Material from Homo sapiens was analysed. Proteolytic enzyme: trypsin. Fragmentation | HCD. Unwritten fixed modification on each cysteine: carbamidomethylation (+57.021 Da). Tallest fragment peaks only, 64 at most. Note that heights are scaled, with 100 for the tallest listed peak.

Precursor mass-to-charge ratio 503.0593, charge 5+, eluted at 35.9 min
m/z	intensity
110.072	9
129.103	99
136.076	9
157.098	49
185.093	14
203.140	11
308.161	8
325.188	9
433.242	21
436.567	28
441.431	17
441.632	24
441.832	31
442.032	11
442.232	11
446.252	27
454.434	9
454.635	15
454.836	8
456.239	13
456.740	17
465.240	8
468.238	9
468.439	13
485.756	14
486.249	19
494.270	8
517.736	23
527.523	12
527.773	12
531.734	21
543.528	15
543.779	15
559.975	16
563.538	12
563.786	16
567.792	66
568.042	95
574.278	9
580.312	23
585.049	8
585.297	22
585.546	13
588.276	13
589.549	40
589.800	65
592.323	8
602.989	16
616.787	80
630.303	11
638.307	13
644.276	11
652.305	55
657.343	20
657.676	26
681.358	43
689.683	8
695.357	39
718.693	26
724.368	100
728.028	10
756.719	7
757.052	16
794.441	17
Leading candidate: GVSPSNYEKLEYRNRLEETAR
Est. probability: 90%
Alternatives: n/a
Modified residues: none
Formula: C107H171N33O37
Precursor mass error: +3.5 ppm
Explained intensity: 32%
Bonds covered: 8 of 20
Protein: ADP-ribosylhydrolase ARH1 (ADPRH, P54922)
Location: 322-342
Organism: Homo sapiens
Observed mass: 2510.260 Da
Residues the ladder does not order: G1-V2, K9-E11, Y12-R21
Assignments:
a2: 129.103
imm. Y: 136.076
b2: 157.098
y10^3: 436.567
y18^5: 454.434
y18^5 M+1: 454.635
y18^5 M+2: 454.836
y8-H2O^2: 485.756
y8-NH3^2: 486.249
y13^3: 559.975
y14^3: 602.989
y15^3: 657.343
y15^3 M+1: 657.676
y16^3: 695.357
y17^3: 724.368
y18^3: 756.719
y18^3 M+1: 757.052